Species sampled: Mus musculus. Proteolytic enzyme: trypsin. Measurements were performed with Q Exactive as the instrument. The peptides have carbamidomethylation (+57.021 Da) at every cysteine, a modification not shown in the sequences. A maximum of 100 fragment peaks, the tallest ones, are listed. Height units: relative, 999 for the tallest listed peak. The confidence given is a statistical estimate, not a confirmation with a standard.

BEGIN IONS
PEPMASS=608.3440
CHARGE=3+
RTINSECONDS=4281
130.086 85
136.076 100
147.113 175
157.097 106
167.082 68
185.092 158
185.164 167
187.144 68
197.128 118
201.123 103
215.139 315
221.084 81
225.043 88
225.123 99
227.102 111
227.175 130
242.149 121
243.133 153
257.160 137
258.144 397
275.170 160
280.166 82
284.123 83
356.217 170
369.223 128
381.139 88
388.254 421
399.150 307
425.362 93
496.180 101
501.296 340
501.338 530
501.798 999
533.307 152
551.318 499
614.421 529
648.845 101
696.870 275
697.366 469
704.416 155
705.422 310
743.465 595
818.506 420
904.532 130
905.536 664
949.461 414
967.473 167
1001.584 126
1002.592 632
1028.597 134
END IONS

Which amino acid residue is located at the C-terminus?
K (lysine).

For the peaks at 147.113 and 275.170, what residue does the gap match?
The spacing of 128.057 matches glutamine (Q), whose residue mass is 128.059.

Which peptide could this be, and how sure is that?
ELKPTPEGDLEILLQK 0.99

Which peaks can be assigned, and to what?
130.086	y1-17
147.113	y1
215.139	a2
225.123	b2-18
243.133	b2
257.160	y2-18
258.144	y2-17
275.170	y2
284.123	internal PEG
356.217	internal LEI
388.254	y3
399.150	internal PEGD
501.338	y4
551.318	b5-18
614.421	y5
743.465	y6
949.461	b9-18
967.473	b9
1028.597	y9

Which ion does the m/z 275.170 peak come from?
m/z 275.170 is identified as y2, representing the last 2 residues (QK), charge 1+.

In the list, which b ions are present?
b2 and b9.

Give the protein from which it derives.
Beta-lactoglobulin (LGB, P02754, Bos taurus), residues 61 to 76.